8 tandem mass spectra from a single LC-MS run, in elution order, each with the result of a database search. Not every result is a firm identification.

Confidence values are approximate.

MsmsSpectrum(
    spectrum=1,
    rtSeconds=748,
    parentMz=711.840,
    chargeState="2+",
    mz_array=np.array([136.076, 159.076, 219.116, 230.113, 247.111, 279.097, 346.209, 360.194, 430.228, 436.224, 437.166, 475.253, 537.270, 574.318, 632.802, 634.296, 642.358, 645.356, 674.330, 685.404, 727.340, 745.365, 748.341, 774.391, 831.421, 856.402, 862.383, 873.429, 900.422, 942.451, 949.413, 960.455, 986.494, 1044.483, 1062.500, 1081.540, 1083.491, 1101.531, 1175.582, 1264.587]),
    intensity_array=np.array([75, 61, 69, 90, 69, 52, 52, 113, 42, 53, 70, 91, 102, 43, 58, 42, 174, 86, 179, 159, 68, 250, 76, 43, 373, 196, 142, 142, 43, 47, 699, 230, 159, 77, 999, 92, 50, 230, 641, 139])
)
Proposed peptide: SAYDLQAHTAMSK, 99%
Formula: C60H95N17O21S; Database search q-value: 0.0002; From protein: glycine--tRNA ligase (PPAR00522_LOCUS5943, A0A7S0YAM2)
Annotation: 745.365 is y7 | 1101.531 is y10 | 856.402 is y8-NH3 | 674.330 is y6 | 873.429 is y8 | 1264.587 is y11 | 537.270 is y5 | 136.076 is imm. Y | 437.166 is b4 | 159.076 is b2 | 632.802 is y11^2+ | 436.224 is y4

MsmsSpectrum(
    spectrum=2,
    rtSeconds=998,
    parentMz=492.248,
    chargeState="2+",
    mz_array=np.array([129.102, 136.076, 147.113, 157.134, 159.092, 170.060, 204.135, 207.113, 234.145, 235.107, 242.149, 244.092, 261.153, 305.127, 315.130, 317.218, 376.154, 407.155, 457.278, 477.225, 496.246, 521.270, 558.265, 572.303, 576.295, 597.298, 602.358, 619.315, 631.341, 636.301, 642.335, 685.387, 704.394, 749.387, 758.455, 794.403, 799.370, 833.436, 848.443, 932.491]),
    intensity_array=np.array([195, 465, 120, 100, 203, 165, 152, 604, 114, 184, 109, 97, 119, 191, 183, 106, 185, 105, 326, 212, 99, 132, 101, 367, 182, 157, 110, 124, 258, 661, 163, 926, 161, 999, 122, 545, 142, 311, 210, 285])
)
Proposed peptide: AYLDM[Oxidation]LNK, 99%
Formula: C43H70N10O14S; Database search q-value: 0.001; From protein: superoxide dismutase (PPAR00522_LOCUS9956, A0A7S0YFL5)
Annotation: 749.387 is y6 | 685.387 is y6-CH4SO | 636.301 is y5 | 207.113 is a2 | 136.076 is imm. Y | 572.303 is y5-CH4SO | 457.278 is y4-CH4SO | 129.102 is y1-H2O | 376.154 is int(LDM[Oxidation]) | 235.107 is b2 | 521.270 is y4 | 147.113 is y1 | 261.153 is y2

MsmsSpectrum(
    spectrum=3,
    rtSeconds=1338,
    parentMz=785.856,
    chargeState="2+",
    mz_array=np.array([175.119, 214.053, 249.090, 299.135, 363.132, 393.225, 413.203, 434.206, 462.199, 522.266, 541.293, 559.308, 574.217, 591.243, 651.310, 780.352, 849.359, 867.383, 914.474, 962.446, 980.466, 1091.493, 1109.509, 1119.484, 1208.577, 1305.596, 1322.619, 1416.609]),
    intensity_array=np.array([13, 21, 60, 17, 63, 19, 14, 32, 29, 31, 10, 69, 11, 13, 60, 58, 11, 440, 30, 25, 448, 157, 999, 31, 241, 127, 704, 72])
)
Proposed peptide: TM[Oxidation]NVEISEEEFAR, 99%
Formula: C65H103N17O26S; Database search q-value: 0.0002; From protein: dihydroxy-acid dehydratase (PPAR00522_LOCUS10829, A0A7S0YG48)
Annotation: 1109.509 is y9 | 1322.619 is y11 | 980.466 is y8 | 867.383 is y7 | 1208.577 is y10 | 1091.493 is y9-H2O | 1305.596 is y11-NH3 | 363.132 is b3 | 249.090 is b2 | 651.310 is y5 | 780.352 is y6 | 434.206 is a4 | 522.266 is y4 | 462.199 is b4 | 393.225 is y3 | 299.135 is b3-CH4SO | 591.243 is b5 | 175.119 is y1 | 574.217 is b5-NH3

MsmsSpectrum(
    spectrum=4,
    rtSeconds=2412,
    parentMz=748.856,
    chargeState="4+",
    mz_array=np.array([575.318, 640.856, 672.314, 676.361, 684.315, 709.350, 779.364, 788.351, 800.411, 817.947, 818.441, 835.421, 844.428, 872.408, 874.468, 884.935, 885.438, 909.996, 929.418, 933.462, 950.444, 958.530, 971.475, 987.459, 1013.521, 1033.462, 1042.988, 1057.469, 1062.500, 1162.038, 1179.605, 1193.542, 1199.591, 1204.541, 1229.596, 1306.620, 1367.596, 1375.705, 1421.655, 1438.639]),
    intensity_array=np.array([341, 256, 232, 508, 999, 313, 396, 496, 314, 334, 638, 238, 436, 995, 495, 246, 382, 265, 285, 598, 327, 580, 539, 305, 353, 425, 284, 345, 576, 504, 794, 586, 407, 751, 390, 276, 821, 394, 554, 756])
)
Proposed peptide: FAASGVHGLSYDVLHAYFQQEHEMQK, 90%
Formula: C135H194N36O40S; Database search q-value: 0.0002; From protein: Uncharacterized protein (PPAR00522_LOCUS9772, A0A7S0V3W5)
Annotation: 684.315 is y10^2+ | 1367.596 is y10 | 1438.639 is y11 | 1204.541 is y9 | 1162.038 is y19^2+ | 788.351 is y12^2+ | 1033.462 is y16^2+ | 779.364 is y12-H2O^2+ | 1229.596 is b22^2+ | 885.438 is y14-H2O^2+ | 1057.469 is y8 | 709.350 is b14^2+ | 929.418 is y7 | 672.314 is y5
Probably mixed in: GVGC[Carbamidomethyl]VPIHNLMEDAATAEISR, charge 3, m/z 747.37; its peaks: 676.361 is y6 | 933.462 is y9 | 1062.500 is y10 | 1193.542 is y11 | 1306.620 is y12

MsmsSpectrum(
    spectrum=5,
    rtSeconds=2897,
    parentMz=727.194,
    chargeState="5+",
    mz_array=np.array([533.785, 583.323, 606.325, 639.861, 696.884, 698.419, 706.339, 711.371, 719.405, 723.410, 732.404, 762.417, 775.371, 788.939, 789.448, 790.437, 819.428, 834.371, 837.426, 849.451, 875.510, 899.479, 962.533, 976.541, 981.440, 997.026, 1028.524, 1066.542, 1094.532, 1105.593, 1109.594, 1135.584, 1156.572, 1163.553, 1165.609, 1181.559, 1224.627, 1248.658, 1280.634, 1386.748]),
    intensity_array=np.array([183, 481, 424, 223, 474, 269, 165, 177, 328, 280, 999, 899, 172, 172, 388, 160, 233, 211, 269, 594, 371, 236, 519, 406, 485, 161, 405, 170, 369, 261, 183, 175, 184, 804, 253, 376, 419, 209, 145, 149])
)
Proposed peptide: SKIPEHVFQVINALPTSTHPMTQLSIGVM[Oxidation]ALQK, 90%
Formula: C162H267N43O47S2; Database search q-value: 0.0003; From protein: Citrate synthase (PPAR00522_LOCUS15355, A0A6U0X887)
Annotation: 732.404 is b13^2+ | 762.417 is y7 | 962.533 is y9 | 583.323 is b10^2+ | 696.884 is b12^2+ | 606.325 is y5 | 1028.524 is y19^2+ | 875.510 is y8 | 723.410 is b13-H2O^2+ | 698.419 is y7-CH4SO | 639.861 is b11^2+ | 533.785 is b9^2+ | 788.939 is b14^2+

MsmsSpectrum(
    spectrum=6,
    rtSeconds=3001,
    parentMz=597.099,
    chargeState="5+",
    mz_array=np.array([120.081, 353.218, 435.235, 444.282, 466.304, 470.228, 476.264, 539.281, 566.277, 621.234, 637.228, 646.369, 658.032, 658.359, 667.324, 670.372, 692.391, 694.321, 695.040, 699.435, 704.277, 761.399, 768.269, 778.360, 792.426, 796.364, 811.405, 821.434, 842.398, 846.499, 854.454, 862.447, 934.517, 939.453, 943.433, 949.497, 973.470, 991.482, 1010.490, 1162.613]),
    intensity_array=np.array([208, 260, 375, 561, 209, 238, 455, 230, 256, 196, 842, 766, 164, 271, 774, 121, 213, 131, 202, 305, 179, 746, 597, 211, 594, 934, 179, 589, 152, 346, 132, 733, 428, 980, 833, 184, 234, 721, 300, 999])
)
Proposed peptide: KDM[Oxidation]MDMLEFAGLHGVKPMIETFPLSK, 45% / KDMM[Oxidation]DMLEFAGLHGVKPMIETFPLSK, 30% / KDMMDM[Oxidation]LEFAGLHGVKPMIETFPLSK, 15%
From protein: Enoyl reductase (ER) domain-containing protein (PPAR00522_LOCUS15430, A0A7S0VAU5)
Annotation (best match): 1162.613 is y10 | 637.228 is b5 | 768.269 is b6 | 792.426 is y14^2+ | 821.434 is y7 | 444.282 is y4 | 934.517 is y8 | 692.391 is y6 | 120.081 is imm. F | 658.032 is y18^3+

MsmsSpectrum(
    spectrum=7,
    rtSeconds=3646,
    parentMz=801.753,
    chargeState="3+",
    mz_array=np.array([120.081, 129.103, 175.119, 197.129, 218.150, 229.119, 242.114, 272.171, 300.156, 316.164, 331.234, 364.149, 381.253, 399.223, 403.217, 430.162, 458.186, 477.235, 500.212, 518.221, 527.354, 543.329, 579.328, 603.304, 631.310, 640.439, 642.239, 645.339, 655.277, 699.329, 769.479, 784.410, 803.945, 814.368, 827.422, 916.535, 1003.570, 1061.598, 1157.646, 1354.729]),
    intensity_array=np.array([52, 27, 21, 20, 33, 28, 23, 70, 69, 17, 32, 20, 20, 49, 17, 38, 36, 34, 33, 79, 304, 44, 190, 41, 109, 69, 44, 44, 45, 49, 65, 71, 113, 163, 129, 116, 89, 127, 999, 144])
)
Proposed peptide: GVAENDIDVFSVPGSFELPVIAK, 90%
Formula: C110H171N25O35; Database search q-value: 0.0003
Annotation: 1157.646 is y11 | 527.354 is y5 | 579.328 is y11^2+ | 814.368 is b8 | 916.535 is y8 | 631.310 is int(PGSFEL) | 1003.570 is y9 | 518.221 is int(PGSFE) | 300.156 is int(VAE) | 640.439 is y6 | 769.479 is y7 | 120.081 is imm. F | 699.329 is b7 | 458.186 is int(NDID) | 477.235 is int(SFEL) | 218.150 is y2 | 331.234 is y3 | 229.119 is int(DI) | 129.103 is a2 | 242.114 is int(PGS) | 197.129 is int(VP) | 364.149 is int(SFE)

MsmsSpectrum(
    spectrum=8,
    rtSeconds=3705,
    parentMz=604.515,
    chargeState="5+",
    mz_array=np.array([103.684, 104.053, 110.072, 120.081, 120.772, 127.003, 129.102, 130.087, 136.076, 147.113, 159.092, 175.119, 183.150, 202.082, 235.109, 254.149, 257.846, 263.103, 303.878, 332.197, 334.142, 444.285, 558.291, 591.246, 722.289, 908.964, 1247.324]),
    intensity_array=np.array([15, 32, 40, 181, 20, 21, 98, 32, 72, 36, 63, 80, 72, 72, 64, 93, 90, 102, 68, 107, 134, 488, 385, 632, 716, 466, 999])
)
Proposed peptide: KDMTDMLDFAALHNIKPMIELFPLSK, 60%
Annotation: 722.289 is b6 | 591.246 is b5 | 444.285 is y4 | 120.081 is imm. F | 334.142 is int(DFA) | 263.103 is int(DF) | 129.102 is y1-H2O | 235.109 is int(DF-CO) | 110.072 is imm. H | 147.113 is y1 | 130.087 is y1-NH3 | 104.053 is imm. M

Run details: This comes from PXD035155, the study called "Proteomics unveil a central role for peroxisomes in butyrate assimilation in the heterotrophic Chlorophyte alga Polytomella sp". Biological source: Polytomella sp. SAG 198.80. Recorded for this sample: strain: SAG 198.80; material: cells; medium: HBP medium with butyrate (1 gC/L); time: exponential growth phase. The proteins had been digested by trypsin. Instrument: Q Exactive HF.